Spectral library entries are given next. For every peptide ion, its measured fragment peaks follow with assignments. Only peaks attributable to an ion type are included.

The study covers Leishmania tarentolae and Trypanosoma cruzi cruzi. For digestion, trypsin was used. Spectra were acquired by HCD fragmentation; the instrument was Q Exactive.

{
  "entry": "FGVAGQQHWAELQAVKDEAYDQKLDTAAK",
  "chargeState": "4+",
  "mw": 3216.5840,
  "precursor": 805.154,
  "masses": [228.134, 289.187, 304.166, 347.208, 375.205, 390.235, 429.240, 444.210, 505.261, 618.346, 746.443, 798.403, 825.401, 857.480, 874.502, 883.445, 948.475, 989.524, 1082.522, 1104.064, 1152.593, 1211.560, 1223.627, 1324.633, 1452.703, 1467.693, 1595.790, 1622.807],
  "heights": [0.11, 0.16, 1.00, 0.15, 0.18, 0.59, 0.19, 0.10, 0.27, 0.67, 0.30, 0.15, 0.14, 0.12, 0.30, 0.09, 0.10, 0.27, 0.11, 0.11, 0.23, 0.25, 0.18, 0.15, 0.12, 0.24, 0.15, 0.13],
  "assignment": ["GVA internal", "y3", "b3", "a4", "b4", "y4", "y8-17^2", "KDEA internal", "y5", "y6", "y7", "y14^2", "b8", "y8-17", "y8", "y16^2", "y25^3", "y9", "b10", "y20^2", "y10", "b11", "y11", "b12", "b13", "y13", "y14", "b15"]
}
Confidence in the match: 0.99

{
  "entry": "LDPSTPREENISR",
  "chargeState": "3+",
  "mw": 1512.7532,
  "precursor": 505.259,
  "masses": [157.097, 167.081, 175.119, 185.092, 201.123, 229.118, 262.152, 429.222, 489.278, 500.763, 551.287, 585.801, 594.803, 634.325, 634.821, 643.329, 700.839, 983.497],
  "heights": [0.13, 0.08, 0.21, 0.12, 0.48, 0.37, 0.05, 0.21, 0.06, 0.18, 0.16, 0.06, 0.53, 0.07, 0.07, 1.00, 0.05, 0.05],
  "assignment": ["PS-28 internal", "PS-18 internal", "y1", "PS internal", "a2", "b2", "y2", "y11^3", "y4", "y8^2", "y9^2", "y10-18^2", "y10^2", "y11-18^2", "y11-17^2", "y11^2", "y12^2", "y8-17"]
}
Confidence in the match: 0.99

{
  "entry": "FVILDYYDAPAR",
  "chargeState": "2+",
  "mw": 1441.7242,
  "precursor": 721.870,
  "masses": [112.087, 120.081, 136.075, 169.097, 175.119, 185.165, 199.181, 213.160, 219.149, 227.175, 247.144, 251.102, 279.098, 326.182, 342.202, 343.209, 360.228, 392.182, 397.219, 414.246, 529.274, 692.338, 855.400, 970.427, 1083.512, 1196.594],
  "heights": [0.02, 0.78, 0.07, 0.03, 0.08, 0.06, 0.19, 0.04, 0.88, 0.09, 1.00, 0.04, 0.03, 0.08, 0.08, 0.11, 0.20, 0.02, 0.03, 0.50, 0.12, 0.17, 0.31, 0.54, 0.41, 0.29],
  "assignment": ["imm(R-17)", "imm(F)", "imm(Y)", "AP internal", "y1", "VI-28 internal", "IL-28 internal", "VI internal", "a2", "IL internal", "b2", "DY-28 internal", "DY internal", "y3-17", "ILD internal", "y3", "b3", "LDY internal", "y4-17", "y4", "y5", "y6", "y7", "y8", "y9", "y10"]
}
Confidence in the match: 0.99